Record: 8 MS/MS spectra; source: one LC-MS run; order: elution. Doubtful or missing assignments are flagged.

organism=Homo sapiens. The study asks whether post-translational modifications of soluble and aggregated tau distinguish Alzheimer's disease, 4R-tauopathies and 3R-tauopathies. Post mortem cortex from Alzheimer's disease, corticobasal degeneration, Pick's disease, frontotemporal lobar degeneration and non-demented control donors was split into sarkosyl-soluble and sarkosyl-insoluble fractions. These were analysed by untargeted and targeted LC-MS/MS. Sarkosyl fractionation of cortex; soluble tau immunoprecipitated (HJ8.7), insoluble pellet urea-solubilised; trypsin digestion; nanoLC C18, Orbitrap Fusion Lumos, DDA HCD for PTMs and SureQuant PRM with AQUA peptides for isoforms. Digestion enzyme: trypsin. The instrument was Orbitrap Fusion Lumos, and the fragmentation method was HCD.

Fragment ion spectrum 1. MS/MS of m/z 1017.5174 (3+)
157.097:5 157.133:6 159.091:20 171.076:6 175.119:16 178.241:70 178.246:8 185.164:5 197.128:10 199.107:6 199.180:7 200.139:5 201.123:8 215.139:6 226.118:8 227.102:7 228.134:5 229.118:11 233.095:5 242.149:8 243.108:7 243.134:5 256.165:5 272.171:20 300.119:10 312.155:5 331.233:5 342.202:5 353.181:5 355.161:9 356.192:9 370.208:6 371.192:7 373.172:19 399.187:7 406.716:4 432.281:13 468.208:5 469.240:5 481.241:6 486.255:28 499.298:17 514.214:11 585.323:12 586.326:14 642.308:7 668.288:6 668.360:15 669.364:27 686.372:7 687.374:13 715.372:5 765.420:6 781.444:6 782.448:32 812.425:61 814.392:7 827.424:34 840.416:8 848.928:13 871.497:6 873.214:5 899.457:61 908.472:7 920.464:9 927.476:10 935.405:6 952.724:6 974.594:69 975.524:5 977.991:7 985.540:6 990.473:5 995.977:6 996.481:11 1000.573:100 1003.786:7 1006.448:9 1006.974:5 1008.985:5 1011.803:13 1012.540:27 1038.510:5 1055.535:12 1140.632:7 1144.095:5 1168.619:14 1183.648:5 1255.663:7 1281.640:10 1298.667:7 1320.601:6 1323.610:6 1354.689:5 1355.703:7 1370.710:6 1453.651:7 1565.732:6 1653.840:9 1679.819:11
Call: VELSEQQLQLWPSDVDK[Carbamyl]LSPTDNLPR
Match confidence: strong, 90%
Not ruled out: -
Mass error: -1.7 ppm
Peak identities:
ion	m/z
W immonium	159.09
y1	175.12
a2	201.12
b2	229.12
y2	272.17
internal PSD	300.12
b3	342.20
internal QQL	370.21
internal PSDV	399.19
y7++	406.72
y4	499.30
internal PSDVD	514.21
y6	715.37
y7	812.43
b7	814.39
y15-NH3++	840.42
y15++	848.93
y8	899.46
b8	927.48
y9	1012.54
b9-NH3	1038.51
b9	1055.54
b10	1168.62
y10	1183.65
y11-NH3	1281.64
y11	1298.67
b11	1354.69
b11 isotope	1355.70
y15-NH3	1679.82

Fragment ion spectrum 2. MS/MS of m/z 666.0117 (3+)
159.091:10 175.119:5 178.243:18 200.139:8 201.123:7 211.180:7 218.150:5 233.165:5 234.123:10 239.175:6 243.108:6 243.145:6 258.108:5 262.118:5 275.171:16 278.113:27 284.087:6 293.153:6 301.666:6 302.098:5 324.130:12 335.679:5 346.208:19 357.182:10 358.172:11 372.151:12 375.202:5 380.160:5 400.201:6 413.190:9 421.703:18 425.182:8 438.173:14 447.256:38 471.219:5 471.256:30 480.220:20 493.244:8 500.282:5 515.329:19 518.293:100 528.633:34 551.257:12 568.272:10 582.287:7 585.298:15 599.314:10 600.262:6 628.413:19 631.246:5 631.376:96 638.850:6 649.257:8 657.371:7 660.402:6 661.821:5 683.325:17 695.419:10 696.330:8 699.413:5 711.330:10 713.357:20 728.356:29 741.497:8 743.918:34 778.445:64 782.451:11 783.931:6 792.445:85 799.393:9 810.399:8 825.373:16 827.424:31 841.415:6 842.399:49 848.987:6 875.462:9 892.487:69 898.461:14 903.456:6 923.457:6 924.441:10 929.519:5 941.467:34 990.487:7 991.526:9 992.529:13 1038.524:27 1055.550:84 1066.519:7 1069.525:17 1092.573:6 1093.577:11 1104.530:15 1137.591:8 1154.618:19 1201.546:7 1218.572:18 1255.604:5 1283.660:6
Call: [Carbamyl]-AKDINQEVYNFLATAGAK
Match confidence: weak, 55%
Not ruled out: -
Peak identities:
ion	m/z
y2-H2O	200.14
y2-NH3	201.12
y2	218.15
internal NF-CO	234.12
internal NQ	243.11
b2	243.15
internal QE	258.11
internal NF	262.12
y3	275.17
internal YN	278.11
b5++	293.15
y4	346.21
b6++	357.18
b3	358.17
internal NQE	372.15
internal NFL	375.20
b7-NH3++	413.19
b7++	421.70
internal YNF	425.18
y5	447.26
internal DINQ	471.22
b4	471.26
y6-H2O	500.28
y6	518.29
b5-NH3	568.27
b5	585.30
y7	631.38
b11++	683.33
b6-NH3	696.33
b6	713.36
y8	778.45
b7-NH3	825.37
b7	842.40
y9-NH3	875.46
y9	892.49
b8-H2O	923.46
b8-NH3	924.44
b8	941.47
y10-NH3	1038.52
y10	1055.55
b9	1104.53
y11-NH3	1137.59
y11	1154.62
b10-NH3	1201.55
b10	1218.57
y12	1283.66

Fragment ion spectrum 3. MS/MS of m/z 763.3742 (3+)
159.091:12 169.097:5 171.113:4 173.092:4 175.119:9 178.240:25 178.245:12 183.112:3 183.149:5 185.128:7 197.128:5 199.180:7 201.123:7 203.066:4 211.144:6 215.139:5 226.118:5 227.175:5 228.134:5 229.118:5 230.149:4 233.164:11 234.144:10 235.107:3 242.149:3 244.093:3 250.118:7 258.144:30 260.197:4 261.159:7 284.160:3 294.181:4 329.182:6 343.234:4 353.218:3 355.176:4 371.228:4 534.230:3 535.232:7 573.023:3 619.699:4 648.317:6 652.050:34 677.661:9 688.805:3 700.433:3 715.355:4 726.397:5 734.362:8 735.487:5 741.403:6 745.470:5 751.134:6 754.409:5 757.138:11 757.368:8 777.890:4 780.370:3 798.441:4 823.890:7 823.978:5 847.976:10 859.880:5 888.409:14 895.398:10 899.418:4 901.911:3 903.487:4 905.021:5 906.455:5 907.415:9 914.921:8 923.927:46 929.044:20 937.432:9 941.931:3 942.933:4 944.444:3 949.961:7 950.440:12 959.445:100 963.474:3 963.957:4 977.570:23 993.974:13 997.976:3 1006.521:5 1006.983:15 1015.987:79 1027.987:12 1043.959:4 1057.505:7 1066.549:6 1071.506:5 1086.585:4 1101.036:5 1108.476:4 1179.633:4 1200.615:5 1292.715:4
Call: none found

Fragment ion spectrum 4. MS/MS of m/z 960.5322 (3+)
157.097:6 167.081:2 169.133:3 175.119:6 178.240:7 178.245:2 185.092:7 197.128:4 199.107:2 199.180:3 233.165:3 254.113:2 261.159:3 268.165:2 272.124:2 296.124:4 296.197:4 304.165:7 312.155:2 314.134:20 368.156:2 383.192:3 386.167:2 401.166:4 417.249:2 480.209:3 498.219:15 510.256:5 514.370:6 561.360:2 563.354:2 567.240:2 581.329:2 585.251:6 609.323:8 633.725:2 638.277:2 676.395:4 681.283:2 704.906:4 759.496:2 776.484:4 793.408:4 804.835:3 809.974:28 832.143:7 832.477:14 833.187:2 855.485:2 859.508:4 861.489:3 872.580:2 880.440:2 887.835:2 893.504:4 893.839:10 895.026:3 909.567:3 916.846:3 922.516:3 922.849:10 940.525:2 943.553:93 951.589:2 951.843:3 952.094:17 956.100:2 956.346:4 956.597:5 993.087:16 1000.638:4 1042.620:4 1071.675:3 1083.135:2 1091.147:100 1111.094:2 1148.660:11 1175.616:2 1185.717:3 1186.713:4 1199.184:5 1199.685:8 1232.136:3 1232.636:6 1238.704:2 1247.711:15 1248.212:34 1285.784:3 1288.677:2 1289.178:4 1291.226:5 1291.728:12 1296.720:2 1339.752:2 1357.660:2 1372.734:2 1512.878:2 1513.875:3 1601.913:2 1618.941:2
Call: [Carbamyl]-ASPSPTDPVVPAVPIGPPPAGFRDILLR
Match confidence: moderate, 80%
Not ruled out: -
Peak identities:
ion	m/z
internal SP-CO	157.10
internal SP-H2O	167.08
internal PV-CO	169.13
y1	175.12
internal SP	185.09
internal PV	197.13
internal PT	199.11
internal SPS-H2O	254.11
internal VPA	268.17
internal SPS	272.12
internal PTD-H2O	296.12
internal PVV	296.20
internal DPV	312.16
internal PTD	314.13
b4-H2O	368.16
internal PSPT	383.19
b4	386.17
internal SPTD	401.17
internal PSPTD	498.22
internal PTDPV	510.26
y4	514.37
internal PVVPAV	563.35
internal PTDPVV	609.32
y12++	676.40
b7-H2O	681.28
y13++	704.91
y15++	809.97
y16++	859.51
y26+++	893.50
y26+++ isotope	893.84
y17++	895.03
y27+++	922.52
y18++	943.55
y19++	993.09
y20++	1042.62
y21++	1091.15
y22++	1148.66
y23++	1199.18
y23++ isotope	1199.69
y24-H2O++	1238.70
y24++	1247.71
y24++ isotope	1248.21
y25++	1291.23
y25++ isotope	1291.73
y26++	1339.75
y15-NH3	1601.91
y15	1618.94

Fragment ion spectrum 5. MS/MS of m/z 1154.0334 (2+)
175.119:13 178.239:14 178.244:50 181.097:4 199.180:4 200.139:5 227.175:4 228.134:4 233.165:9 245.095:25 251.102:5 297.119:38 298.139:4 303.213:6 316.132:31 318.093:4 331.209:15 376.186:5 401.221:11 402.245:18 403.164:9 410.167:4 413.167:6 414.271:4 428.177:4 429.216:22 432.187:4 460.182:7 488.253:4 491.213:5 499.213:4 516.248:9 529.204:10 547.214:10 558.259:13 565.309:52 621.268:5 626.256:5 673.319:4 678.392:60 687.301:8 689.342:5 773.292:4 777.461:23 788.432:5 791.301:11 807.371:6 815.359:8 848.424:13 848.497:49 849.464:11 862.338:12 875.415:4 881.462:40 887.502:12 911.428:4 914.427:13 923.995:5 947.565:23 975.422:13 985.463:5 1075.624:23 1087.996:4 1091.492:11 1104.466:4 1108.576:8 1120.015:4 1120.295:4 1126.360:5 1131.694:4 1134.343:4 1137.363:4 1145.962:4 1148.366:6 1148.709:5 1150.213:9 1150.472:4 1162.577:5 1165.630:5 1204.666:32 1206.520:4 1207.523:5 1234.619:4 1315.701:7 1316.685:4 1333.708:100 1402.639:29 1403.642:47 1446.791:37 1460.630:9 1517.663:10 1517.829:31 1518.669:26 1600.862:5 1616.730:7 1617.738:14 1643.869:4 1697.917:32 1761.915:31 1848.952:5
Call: FLN[Deamidated]DSIVDPVDSEWFGFYR
Match confidence: weak, 50%
Not ruled out: -
Peak identities:
ion	m/z
y1	175.12
a2	233.17
b3	376.19
b4	491.21
b6-H2O	673.32
y5	689.34
y6	875.42
y8	1091.49
y9	1206.52
y9 isotope	1207.52
y11	1402.64
y11 isotope	1403.64
y12	1517.66
y13	1616.73

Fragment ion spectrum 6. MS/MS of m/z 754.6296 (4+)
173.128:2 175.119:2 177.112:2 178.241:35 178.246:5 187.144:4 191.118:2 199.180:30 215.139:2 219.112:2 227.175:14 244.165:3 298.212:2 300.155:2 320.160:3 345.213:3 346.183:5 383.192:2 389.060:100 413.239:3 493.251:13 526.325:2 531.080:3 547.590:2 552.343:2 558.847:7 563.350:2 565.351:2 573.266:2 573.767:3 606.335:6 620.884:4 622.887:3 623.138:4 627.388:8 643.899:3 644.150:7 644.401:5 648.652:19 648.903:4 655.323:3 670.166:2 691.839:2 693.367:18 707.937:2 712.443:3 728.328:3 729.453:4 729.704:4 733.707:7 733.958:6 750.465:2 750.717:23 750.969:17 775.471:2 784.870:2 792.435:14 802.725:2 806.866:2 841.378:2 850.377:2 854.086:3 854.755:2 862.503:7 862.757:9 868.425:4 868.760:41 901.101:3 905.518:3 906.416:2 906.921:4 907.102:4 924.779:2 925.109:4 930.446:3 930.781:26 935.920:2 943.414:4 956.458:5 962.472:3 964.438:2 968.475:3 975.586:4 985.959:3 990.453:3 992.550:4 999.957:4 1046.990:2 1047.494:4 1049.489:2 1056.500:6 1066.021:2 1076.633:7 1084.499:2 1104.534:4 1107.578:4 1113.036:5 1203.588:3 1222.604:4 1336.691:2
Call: LLADPTGAFGKETDLLLDDSLVSIFGNR with a calcium ion in place of two protons (+37.947 Da) (unlocalised)
Match confidence: weak, 40%
Not ruled out: -
Peak identities:
ion	m/z
y1	175.12
a2	199.18
b2	227.18
b3	298.21
internal LAD	300.16
y3	346.18
b4	413.24
y4	493.25
y5	606.34
y6	693.37
y7	792.44
y24+++	868.43
y8	905.52
y26+++	930.45
y9	992.55
b20-H2O++	1046.99
b20-H2O++ isotope	1047.49
y10	1107.58
y11	1222.60

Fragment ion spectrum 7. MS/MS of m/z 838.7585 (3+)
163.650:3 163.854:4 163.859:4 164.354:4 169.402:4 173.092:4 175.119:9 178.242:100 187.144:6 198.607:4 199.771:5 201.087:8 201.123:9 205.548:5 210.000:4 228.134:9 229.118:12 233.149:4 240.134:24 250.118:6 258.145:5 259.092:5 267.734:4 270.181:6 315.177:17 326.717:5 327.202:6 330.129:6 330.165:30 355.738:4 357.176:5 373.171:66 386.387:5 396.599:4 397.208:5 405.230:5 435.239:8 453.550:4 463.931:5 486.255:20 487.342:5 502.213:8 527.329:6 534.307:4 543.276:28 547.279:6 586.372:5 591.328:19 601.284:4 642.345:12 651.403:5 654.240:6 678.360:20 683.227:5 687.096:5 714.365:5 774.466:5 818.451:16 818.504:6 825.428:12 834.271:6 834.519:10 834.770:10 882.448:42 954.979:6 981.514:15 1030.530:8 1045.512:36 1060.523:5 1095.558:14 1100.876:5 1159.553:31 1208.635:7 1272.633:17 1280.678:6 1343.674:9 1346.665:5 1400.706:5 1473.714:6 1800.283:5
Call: [Carbamyl]-TIDIGVVTAEEALNYGFSGVM[Oxidation]LR
Match confidence: strong, 90%
Not ruled out: -
Mass error: +2.6 ppm
Peak identities:
ion	m/z
internal TA	173.09
y1	175.12
internal AE	201.09
internal VT	201.12
internal LN	228.13
internal ID	229.12
b2-H2O	240.13
b2	258.15
internal EE	259.09
internal IGV	270.18
internal AEE	330.13
b3	373.17
y3	435.24
b4	486.26
y5-CH4SO	527.33
y4	534.31
b5	543.28
y5	591.33
b6	642.35
y6	678.36
y8-CH4SO	818.45
y7	825.43
y8	882.45
y9-CH4SO	981.51
y9	1045.51
y10-CH4SO	1095.56
y10	1159.55
y11-CH4SO	1208.64
y11	1272.63
y12	1343.67

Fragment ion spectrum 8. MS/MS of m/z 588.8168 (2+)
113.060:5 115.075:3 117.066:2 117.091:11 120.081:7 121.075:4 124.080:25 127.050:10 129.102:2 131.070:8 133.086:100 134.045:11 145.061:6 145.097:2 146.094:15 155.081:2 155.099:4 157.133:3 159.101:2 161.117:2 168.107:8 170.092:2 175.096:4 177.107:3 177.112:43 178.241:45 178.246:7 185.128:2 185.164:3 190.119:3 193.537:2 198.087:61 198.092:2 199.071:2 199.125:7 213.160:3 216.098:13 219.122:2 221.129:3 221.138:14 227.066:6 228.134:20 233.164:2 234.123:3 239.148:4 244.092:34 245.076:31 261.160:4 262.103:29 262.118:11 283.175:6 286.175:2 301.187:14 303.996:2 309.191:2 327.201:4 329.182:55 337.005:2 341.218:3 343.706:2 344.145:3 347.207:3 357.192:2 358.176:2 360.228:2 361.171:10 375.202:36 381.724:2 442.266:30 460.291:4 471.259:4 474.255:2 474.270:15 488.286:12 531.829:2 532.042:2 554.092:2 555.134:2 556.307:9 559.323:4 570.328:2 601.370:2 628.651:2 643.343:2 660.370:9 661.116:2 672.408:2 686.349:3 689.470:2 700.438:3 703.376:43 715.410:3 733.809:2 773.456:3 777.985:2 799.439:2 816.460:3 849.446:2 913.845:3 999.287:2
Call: [Carbamyl]-TALINFLVQD
Match confidence: strong, 90%
Not ruled out: -
Mass error: +0.3 ppm
Peak identities:
ion	m/z
a1	117.07
F immonium	120.08
y1	134.05
b1	145.06
b2-H2O	198.09
b2	216.10
y2-H2O	244.09
y2-NH3	245.08
y2	262.10
a3	301.19
b3	329.18
internal LIN	341.22
y3-NH3	344.15
internal FLV	360.23
y3	361.17
internal INF	375.20
b4	442.27
y4	474.26
internal NFLV	474.27
internal LINF	488.29
b5	556.31
b6-NH3	686.35
b6	703.38
b7-NH3	799.44
b7	816.46